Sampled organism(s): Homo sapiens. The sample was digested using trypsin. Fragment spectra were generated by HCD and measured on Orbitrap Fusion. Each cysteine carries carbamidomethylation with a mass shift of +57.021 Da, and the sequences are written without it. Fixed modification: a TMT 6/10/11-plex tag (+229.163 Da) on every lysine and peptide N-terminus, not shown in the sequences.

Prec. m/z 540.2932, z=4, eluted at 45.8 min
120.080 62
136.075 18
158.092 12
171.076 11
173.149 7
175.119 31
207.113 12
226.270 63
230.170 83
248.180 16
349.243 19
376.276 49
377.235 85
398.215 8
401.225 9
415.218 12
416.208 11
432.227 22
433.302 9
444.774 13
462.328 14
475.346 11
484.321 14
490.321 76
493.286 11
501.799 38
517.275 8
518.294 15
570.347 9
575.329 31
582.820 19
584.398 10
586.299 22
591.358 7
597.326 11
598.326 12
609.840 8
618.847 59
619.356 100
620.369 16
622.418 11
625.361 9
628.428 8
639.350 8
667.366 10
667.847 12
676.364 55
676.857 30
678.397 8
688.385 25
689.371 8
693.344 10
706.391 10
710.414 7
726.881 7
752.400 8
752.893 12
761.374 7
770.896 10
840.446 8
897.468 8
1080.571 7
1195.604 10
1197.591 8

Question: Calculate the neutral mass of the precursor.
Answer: That works out to 2157.144 Da: (m/z − 1.00728) × 4.

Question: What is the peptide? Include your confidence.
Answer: FLESTDSFNNELKR (confidence 0.99)

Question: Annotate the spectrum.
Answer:
* 175.119 = y_1
* 444.774 = y_5^2
* 501.799 = y_6^2
* 575.329 = y_7^2
* 618.847 = y_8^2
* 676.364 = y_9^2
* 726.881 = y_10^2
* 377.235 = b_1
* 490.321 = b_2
* 619.356 = b_3
* 706.391 = b_4
* 158.092 = y_1-17
* 628.428 = y_3-17
* 493.286 = y_6-17^2
* 609.840 = y_8-18^2
* 667.366 = y_9-18^2
* 667.847 = y_9-17^2
* 688.385 = b_4-18
* 349.243 = a_1
* 462.328 = a_2
* 591.358 = a_3
* 678.397 = a_4
* 120.080 = imm F
* 230.170 = intact tag

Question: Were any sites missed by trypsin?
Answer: 1, located after K13.

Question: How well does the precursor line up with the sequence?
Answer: The calculated m/z equals 540.2941; accordingly, the error equals -1.6 ppm.

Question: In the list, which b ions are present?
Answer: b1, b2, b3 and b4.